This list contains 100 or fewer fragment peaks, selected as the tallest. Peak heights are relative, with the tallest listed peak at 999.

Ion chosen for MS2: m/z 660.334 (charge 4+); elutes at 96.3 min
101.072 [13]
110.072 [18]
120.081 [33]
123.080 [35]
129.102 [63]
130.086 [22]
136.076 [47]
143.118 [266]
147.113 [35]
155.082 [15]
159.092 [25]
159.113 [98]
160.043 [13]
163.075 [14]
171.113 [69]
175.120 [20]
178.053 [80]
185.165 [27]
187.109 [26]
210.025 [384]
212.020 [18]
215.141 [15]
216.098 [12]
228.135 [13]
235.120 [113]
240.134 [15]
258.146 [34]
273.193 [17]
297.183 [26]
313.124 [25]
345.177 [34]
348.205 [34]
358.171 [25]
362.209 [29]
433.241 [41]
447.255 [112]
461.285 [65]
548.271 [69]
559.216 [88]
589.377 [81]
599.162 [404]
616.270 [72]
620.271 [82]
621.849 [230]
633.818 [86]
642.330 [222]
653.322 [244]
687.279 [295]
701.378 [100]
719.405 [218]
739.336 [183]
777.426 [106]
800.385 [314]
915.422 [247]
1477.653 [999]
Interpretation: GISVTDPHLIKPGSYSADFGYAQSK
Match confidence: 0.90
Modified residues: none | Monoisotopic mass: 2637.3075 Da | Share of listed intensity explained: 46% | Bond coverage: 8 of 24 | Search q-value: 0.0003 | From protein: Uncharacterized protein (CHLRE_11g480650v5, A0A2K3D8N5) | Location: 225-249 | Measured neutral mass: 2637.307 Da
Identified fragments: y14 1477.653, a2 143.118, y8 915.422, y6 653.322, y14^2+ 739.336, internal PH 235.120, internal SV-28 159.113, b2 171.113, internal PHLI 461.285, y1-18 129.102, immonium Y 136.076, y4 433.241, y1 147.113, internal PHL 348.205, b3 258.146, y3-17 345.177, immonium F 120.081, y3 362.209, internal SV 187.109, y1-17 130.086, immonium H 110.072, internal PG 155.082, b3-18 240.134, immonium Q 101.072, internal QS 216.098

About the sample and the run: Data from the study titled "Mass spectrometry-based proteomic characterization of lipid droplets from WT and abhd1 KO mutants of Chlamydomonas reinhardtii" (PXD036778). The biological material was derived from Chlamydomonas reinhardtii. The sample: material: isolated lipid droplets; treatment: nitrogen starvation; genotype: abhd1-1 knockout. The peptides come from proteins digested with trypsin. Instrument: Q Exactive HF.